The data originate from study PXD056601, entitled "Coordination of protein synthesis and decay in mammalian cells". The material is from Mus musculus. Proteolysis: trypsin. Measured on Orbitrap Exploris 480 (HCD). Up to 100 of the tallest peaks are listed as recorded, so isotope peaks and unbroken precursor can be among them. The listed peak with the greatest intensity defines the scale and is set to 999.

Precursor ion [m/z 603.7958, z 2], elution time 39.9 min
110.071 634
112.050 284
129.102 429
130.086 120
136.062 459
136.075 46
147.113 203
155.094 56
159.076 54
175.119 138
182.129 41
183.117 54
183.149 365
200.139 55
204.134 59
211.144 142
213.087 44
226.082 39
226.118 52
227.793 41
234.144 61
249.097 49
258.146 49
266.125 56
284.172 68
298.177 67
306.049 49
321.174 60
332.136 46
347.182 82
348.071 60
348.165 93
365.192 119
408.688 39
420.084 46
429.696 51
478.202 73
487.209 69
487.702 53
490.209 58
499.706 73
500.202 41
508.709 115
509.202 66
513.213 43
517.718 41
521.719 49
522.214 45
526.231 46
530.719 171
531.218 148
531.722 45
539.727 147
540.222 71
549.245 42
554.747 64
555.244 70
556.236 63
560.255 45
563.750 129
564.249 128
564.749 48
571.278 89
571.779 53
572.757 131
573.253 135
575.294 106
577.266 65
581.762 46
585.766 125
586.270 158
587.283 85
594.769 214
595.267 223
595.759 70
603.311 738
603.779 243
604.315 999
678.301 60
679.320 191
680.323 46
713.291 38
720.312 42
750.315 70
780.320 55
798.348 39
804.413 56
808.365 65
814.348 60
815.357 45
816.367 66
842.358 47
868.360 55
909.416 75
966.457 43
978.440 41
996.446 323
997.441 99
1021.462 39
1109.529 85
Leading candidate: PLSTEGGGSHHK (very high)
Error: -1.5 ppm
Backbone bonds with an ion: 7 of 11
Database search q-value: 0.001
Organism: Mus musculus
Observed mass: 1205.577 Da
Order taken from the database: G6-H10
Peaks accounted for: 110.071 -> imm. H | 129.102 -> y1-H2O | 130.086 -> y1-NH3 | 147.113 -> y1 | 183.149 -> a2 | 211.144 -> b2 | 284.172 -> y2 | 298.177 -> b3 | 490.209 -> y10-NH3^2+ | 679.320 -> y7 | 680.323 -> y7 13C | 808.365 -> y8 | 909.416 -> y9 | 978.440 -> y10-H2O | 996.446 -> y10 | 997.441 -> y10 13C | 1109.529 -> y11